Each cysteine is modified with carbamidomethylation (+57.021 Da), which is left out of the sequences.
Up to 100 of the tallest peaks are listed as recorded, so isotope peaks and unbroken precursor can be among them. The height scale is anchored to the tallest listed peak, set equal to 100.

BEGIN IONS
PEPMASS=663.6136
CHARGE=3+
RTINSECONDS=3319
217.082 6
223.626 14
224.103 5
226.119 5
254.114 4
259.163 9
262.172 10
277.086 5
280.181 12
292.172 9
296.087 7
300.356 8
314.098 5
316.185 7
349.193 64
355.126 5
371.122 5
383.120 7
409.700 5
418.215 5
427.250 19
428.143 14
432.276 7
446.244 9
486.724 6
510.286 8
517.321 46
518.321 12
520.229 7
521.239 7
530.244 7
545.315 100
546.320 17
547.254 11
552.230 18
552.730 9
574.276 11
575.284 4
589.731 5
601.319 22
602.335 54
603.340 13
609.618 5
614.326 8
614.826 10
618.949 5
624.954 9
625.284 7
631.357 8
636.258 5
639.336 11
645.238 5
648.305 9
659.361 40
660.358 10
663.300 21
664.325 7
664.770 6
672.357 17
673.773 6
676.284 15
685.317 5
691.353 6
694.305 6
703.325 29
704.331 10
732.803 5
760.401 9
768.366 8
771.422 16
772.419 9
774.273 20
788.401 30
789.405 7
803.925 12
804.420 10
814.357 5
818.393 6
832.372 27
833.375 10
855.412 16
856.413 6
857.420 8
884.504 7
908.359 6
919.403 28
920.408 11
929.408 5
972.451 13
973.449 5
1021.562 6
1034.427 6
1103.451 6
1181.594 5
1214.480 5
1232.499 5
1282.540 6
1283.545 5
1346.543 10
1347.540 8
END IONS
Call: R(+6.02)EGPVGGES(+79.97)DSEEM(+15.99)FEK(+4.03)
Conf.: very high, 99%
Mods: a heavy SILAC label on R1, phosphorylation on S9, oxidation on M14 and a SILAC label on K17
Theoretical neutral mass: 1987.8116 Da
Cleavages seen: 13 of 16
Protein match: Microtubule cross-linking factor 1 (MTCL1, Q9Y4B5)
Protein positions: 768-784
Organism: Homo sapiens
Annotation: 280.18 = y2, 427.25 = y3, 703.33 = y5, 832.37 = y6, 919.40 = y7, 1034.43 = y8, 292.17 = b2, 349.19 = b3, 446.24 = b4, 223.63 = b4^2, 545.32 = b5, 602.34 = b6, 659.36 = b7, 788.40 = b8, 262.17 = y2-18, 510.29 = y4-64, 685.32 = y5-18, 814.36 = y6-18, 1103.45 = y9-98, 552.23 = y9-98^2, 1232.50 = y10-98, 1346.54 = y12-98, 673.77 = y12-98^2, 857.42 = b9-98, 972.45 = b10-98, 486.72 = b10-98^2, 530.24 = b11-98^2, 732.80 = b14-98^2, 517.32 = a5, 760.40 = a8, 217.08 = SE internal, 277.09 = EM(+15.99) internal, 518.32 = a5 isotope, 546.32 = b5 isotope, 552.73 = y9-98^2 isotope, 603.34 = b6 isotope, 704.33 = y5 isotope, 789.41 = b8 isotope, 833.38 = y6 isotope, 920.41 = y7 isotope, 973.45 = b10-98 isotope, 1347.54 = y12-98 isotope

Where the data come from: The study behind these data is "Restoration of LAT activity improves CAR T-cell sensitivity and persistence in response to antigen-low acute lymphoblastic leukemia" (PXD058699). Sample origin: Homo sapiens. Sample conditions: strain: Jurkat (CD22BBz CAR clone) co-incubated with NALM6; material: cells; time: 15 min co-incubation; extract: phosphopeptides (TiO2 and Fe-NTA enrichment); fraction: high pH fraction 6. Proteins were subjected to digestion with trypsin. The mass spectrometer used was Q Exactive HF-X, with HCD as the fragmentation method.